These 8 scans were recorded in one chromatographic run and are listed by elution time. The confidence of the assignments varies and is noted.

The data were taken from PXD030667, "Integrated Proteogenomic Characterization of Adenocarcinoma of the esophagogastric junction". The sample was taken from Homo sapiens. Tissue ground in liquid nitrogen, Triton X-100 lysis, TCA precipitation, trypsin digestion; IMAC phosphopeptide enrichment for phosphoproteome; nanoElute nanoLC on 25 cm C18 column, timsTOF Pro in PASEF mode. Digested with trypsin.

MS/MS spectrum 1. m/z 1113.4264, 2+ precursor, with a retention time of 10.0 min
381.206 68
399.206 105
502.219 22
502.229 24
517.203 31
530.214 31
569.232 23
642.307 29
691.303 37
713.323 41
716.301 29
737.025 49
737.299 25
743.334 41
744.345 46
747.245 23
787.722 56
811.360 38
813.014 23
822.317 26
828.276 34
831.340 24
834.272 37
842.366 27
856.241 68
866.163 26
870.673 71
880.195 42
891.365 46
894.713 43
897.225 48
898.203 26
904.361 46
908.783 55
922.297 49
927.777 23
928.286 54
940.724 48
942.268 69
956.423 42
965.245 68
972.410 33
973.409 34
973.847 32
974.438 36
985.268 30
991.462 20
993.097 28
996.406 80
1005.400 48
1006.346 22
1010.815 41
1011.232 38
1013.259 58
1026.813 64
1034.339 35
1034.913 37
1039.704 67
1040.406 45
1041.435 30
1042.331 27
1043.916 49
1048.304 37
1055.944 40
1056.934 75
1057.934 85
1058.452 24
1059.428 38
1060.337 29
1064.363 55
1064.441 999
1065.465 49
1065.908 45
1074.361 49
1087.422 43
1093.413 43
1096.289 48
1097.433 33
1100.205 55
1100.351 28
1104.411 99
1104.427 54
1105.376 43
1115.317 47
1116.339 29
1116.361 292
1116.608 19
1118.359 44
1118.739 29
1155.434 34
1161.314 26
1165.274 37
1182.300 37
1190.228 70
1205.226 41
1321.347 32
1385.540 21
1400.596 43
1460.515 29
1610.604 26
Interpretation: SERENPEESDT[+79.9663]ETQDHSR (prob. 60%); else SERENPEES[+79.9663]DTETQDHSR (prob. 35%)
Positional isomers that this scan does not fully resolve.
Peak annotations for the leading candidate: 399.206: y(3) +HSR | 642.307: y(5) +QD | 743.334: y(6) +T | 1610.604: y(13) | 1005.400: y(16)^2 +REN | 502.229: b(4) | 713.323: b(6) +NP | 842.366: b(7) +E | 1058.452: b(9) +ES | 381.206: y(3)-18 | 956.423: y(16)-98^2 | 996.406: y(16)-18^2 | 1385.540: b(12)-98 | 973.847: b(16)-18^2 | 1064.441: prec-98^2 | 1104.427: prec-18^2

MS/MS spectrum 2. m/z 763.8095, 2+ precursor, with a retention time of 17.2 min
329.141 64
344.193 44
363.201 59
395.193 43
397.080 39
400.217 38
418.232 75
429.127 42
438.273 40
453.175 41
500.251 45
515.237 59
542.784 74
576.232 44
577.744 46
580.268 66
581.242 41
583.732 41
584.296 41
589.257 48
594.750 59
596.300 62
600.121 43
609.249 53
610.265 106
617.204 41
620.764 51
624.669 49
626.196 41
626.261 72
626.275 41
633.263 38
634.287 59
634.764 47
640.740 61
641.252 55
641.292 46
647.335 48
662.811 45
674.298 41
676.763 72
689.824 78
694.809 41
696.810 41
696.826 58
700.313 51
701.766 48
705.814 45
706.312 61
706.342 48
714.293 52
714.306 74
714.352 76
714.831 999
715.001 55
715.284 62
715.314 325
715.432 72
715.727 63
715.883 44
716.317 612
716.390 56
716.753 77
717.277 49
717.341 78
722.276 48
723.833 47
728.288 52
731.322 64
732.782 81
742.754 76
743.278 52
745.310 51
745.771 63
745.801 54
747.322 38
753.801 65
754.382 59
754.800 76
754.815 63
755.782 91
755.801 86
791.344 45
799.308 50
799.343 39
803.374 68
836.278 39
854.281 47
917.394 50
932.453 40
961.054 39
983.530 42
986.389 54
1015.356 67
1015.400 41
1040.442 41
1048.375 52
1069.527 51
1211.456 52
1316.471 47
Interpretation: SSWHQS[+79.9663]SFHSTR (prob. 75%); else SSWHQSS[+79.9663]FHSTR (prob. 20%)
Positional isomers that this scan does not fully resolve.
Peak annotations for the leading candidate: 363.201: y(3) +STR | 500.251: y(4) +H | 647.335: y(5) +F | 583.732: y(9)^2 | 626.275: b(5) | 676.763: b(11)^2 | 717.341: y(6)-17 | 803.374: y(7)-98 | 609.249: b(5)-17 | 714.831: prec-98^2 | 754.800: prec-18^2

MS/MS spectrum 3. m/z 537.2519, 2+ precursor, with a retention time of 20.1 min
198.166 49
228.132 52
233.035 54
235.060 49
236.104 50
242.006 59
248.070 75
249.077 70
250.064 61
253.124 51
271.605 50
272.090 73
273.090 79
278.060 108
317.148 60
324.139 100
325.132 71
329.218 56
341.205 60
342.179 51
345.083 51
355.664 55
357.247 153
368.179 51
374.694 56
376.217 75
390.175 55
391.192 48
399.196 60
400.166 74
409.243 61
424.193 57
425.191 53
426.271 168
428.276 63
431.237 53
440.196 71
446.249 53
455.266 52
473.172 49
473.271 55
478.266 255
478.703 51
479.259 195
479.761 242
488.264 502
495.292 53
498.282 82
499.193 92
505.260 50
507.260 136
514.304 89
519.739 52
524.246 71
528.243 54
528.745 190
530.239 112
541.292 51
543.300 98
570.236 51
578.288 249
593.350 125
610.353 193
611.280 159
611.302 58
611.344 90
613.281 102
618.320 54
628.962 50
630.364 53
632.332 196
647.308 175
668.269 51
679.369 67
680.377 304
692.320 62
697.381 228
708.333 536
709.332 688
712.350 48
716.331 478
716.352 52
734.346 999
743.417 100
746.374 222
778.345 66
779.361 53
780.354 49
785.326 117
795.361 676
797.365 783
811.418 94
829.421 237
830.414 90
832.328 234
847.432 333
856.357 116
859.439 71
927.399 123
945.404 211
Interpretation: KLSS[+79.9663]AMSAAK (prob. 95%)
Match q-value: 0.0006
Order not fixed by the main ion series: none
Peak annotations: 376.217: y(4) | 507.260: y(5) +M | 578.288: y(6) +A | 832.328: y(8) +SS[+79.9663] | 945.404: y(9) +L | 329.218: b(3) +KLS | 785.326: b(7) | 856.357: b(8) +A | 927.399: b(9) +A | 647.308: y(7)-98 | 734.346: y(8)-98 | 847.432: y(9)-98 | 829.421: b(9)-98 | 488.264: prec-98^2 | 528.243: prec-18^2 | 528.745: prec-17^2

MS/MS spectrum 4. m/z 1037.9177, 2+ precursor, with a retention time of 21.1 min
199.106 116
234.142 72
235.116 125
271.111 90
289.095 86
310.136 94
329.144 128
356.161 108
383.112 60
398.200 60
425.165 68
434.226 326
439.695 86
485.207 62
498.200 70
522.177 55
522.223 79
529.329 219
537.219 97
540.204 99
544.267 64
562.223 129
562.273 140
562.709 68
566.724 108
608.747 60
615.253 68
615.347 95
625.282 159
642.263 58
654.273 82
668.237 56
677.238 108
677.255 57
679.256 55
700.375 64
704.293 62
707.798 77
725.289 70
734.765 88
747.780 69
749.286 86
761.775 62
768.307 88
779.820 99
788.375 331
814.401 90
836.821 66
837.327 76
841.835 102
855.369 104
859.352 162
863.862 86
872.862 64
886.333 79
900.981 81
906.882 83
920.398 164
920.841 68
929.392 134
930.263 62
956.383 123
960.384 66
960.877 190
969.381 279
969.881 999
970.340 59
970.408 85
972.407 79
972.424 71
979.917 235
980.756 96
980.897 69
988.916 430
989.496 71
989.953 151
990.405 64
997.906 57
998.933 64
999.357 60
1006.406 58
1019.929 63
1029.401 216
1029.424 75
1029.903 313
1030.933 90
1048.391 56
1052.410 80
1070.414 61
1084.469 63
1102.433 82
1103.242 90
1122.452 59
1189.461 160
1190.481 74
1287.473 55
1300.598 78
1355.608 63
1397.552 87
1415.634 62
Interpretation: HPPDDDLSQDS[+79.9663]PEQEASK (prob. 85%); else HPPDDDLS[+79.9663]QDSPEQEASK (prob. 10%)
Positional isomers that this scan does not fully resolve.
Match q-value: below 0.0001
Order not fixed by the main ion series: P3-D5, L7-Q9, D10-S11, P12-E13, E15-A16, S17-K18
Peak annotations for the leading candidate: 234.142: y(2) +SK | 434.226: y(4) +EA | 562.273: y(5) +Q | 788.375: y(7) +PE | 1070.414: y(9) +DS[+79.9663] | 969.381: y(17)^2 | 235.116: b(2) +HP | 562.223: b(5) +PDD | 677.255: b(6) +D | 1287.473: b(11) | 544.267: y(5)-18 | 972.424: y(9)-98 | 1052.410: y(9)-18 | 1300.598: y(12)-98 | 1415.634: y(13)-98 | 920.398: y(17)-98^2 | 960.384: y(17)-18^2 | 960.877: y(17)-17^2 | 859.352: b(8)-18 | 1102.433: b(10)-18 | 1189.461: b(11)-98 | 988.916: prec-98^2 | 1029.401: prec-17^2 | 310.136: internal PPD | 329.144: internal QEA | 425.165: internal PPDD | 1029.903: prec-17^2 M+1

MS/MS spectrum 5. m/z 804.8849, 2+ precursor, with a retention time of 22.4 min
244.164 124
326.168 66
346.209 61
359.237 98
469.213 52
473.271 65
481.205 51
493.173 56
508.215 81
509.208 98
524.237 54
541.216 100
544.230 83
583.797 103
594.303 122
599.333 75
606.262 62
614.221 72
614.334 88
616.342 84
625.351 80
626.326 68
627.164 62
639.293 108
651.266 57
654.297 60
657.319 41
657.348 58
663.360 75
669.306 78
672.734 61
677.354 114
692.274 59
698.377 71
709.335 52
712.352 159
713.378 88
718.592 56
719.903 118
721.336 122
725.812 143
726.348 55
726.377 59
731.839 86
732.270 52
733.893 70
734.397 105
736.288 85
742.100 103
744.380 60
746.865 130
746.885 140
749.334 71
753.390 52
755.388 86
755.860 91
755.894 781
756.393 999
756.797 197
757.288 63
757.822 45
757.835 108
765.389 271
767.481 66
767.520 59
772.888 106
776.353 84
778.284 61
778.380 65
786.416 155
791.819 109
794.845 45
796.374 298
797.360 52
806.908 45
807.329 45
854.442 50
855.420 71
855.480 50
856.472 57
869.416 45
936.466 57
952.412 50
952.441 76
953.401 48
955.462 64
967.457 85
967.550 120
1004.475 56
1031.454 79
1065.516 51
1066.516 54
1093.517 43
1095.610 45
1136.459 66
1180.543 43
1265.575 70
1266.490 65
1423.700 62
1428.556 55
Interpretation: DAGGGSVLKS[+79.9663]PSQTPK (prob. 95%)
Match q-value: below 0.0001
Order not fixed by the main ion series: D1-G5, S6-V7, K9-S10, P11-S12, Q13-T14
Peak annotations: 244.164: y(2) +PK | 473.271: y(4) +QT | 657.348: y(6) +PS | 952.441: y(8) +KS[+79.9663] | 1065.516: y(9) +L | 626.326: y(11)^2 +SV | 544.230: b(7) | 657.319: b(8) +L | 952.412: b(10) +KS[+79.9663] | 731.839: b(15)^2 | 726.377: y(7)-98 | 807.329: y(7)-17 | 967.550: y(9)-98 | 698.377: y(15)-98^2 | 854.442: b(10)-98 | 1031.454: b(11)-18 | 583.797: b(13)-98^2 | 755.894: prec-98^2 | 796.374: prec-17^2 | 756.393: prec-98^2 M+1 | 1066.516: y(9) M+1

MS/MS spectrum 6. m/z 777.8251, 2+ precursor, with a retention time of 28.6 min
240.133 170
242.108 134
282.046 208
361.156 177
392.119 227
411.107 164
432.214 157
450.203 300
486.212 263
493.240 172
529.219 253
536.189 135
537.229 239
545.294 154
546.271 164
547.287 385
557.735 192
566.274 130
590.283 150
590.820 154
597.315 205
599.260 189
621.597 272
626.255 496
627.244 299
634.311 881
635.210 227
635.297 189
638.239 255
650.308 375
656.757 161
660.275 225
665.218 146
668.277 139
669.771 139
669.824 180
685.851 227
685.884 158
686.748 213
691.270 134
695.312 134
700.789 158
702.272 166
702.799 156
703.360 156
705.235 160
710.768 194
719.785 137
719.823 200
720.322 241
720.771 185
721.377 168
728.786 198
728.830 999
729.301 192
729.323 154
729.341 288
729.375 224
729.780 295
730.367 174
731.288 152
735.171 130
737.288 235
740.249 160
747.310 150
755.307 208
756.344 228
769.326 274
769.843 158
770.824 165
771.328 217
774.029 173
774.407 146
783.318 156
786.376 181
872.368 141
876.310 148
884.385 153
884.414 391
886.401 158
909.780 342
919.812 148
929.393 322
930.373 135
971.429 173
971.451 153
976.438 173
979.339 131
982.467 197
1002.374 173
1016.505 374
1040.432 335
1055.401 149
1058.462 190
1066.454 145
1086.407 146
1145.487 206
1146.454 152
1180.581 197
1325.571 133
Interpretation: GYGYGQGAGTLS[+79.9663]TDK (prob. 65%); else GYGYGQGAGTLST[+79.9663]DK (prob. 30%); else GYGYGQGAGT[+79.9663]LSTDK (prob. 5%)
Positional isomers that this scan does not fully resolve.
Peak annotations for the leading candidate: 872.368: y(8) | 929.393: y(9) +G | 557.735: y(11)^2 +GQ | 626.255: b(6) | 432.214: y(4)-98 | 545.294: y(5)-98 | 703.360: y(7)-98 | 783.318: y(7)-18 | 774.407: y(8)-98 | 1040.432: y(10)-17 | 1016.505: y(11)-98 | 590.283: y(12)-98^2 | 737.288: b(8)-17 | 728.830: prec-98^2 | 769.326: prec-17^2

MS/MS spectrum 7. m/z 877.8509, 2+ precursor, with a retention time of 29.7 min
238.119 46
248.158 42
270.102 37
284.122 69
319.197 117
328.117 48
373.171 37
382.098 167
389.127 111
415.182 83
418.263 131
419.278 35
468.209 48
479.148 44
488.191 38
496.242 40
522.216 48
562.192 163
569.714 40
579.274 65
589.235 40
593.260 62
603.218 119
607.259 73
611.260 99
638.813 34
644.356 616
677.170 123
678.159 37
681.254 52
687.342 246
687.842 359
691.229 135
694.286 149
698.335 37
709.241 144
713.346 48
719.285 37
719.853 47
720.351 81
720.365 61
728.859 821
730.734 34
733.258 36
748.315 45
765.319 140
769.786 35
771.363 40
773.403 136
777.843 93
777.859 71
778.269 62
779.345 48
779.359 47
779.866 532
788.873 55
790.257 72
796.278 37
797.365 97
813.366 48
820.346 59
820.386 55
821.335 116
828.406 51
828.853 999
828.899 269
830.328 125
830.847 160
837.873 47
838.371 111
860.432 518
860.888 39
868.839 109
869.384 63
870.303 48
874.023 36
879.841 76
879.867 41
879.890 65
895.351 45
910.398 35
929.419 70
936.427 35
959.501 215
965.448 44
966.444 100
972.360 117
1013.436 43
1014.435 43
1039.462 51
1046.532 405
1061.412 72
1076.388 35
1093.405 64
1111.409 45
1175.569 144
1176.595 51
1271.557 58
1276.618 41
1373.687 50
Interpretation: RAS[+79.9663]S[+79.9663]DLSIASSEEDK (prob. 90%)
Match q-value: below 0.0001
Order not fixed by the main ion series: R1-D5, S7-A9, S11-K15
Peak annotations: 607.259: y(5) | 694.286: y(6) +S | 965.448: y(9) +SIA | 677.170: b(5) | 790.257: b(6) +L | 1061.412: b(9) +SIA | 373.171: y(3)-18 | 972.360: b(8)-18 | 796.278: b(14)-17^2 | 868.839: prec-18^2

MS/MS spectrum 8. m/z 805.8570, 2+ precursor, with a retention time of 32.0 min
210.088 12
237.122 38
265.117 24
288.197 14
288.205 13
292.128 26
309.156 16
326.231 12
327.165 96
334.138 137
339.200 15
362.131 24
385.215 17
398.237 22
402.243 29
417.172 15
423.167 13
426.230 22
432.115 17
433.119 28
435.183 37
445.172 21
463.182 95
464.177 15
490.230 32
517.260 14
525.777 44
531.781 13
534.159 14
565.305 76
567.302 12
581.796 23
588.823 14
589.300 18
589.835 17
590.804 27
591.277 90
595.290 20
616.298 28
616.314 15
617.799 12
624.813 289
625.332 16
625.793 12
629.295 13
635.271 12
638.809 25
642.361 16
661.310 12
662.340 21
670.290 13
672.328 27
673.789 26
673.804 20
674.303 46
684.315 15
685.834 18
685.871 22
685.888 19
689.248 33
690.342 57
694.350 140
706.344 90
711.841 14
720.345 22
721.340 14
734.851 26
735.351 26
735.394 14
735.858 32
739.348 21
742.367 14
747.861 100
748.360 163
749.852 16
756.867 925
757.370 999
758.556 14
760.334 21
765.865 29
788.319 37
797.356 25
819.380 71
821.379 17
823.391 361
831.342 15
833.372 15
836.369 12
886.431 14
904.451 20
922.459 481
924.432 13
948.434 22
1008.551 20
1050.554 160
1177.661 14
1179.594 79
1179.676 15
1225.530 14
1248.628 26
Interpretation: TYS[+79.9663]EKVEEYNLR (prob. 99%)
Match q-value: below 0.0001
Order not fixed by the main ion series: T1-Y2, L11-R12
Peak annotations: 288.205: y(2) +LR | 402.243: y(3) +N | 565.305: y(4) +Y | 694.350: y(5) +E | 823.391: y(6) +E | 922.459: y(7) +V | 1050.554: y(8) +K | 525.777: y(8)^2 | 1179.594: y(9) +E | 673.804: y(10)^2 +S[+79.9663] | 265.117: b(2) +TY | 432.115: b(3) +S[+79.9663] | 689.248: b(5) +EK | 788.319: b(6) +V | 385.215: y(3)-17 | 904.451: y(7)-18 | 517.260: y(8)-17^2 | 1248.628: y(10)-98 | 624.813: y(10)-98^2 | 706.344: y(11)-98^2 | 334.138: b(3)-98 | 463.182: b(4)-98 | 591.277: b(5)-98 | 690.342: b(6)-98 | 819.380: b(7)-98 | 948.434: b(8)-98 | 1225.530: b(10)-98 | 237.122: a(2) | 756.867: prec-98^2 | 757.370: prec-98^2 M+1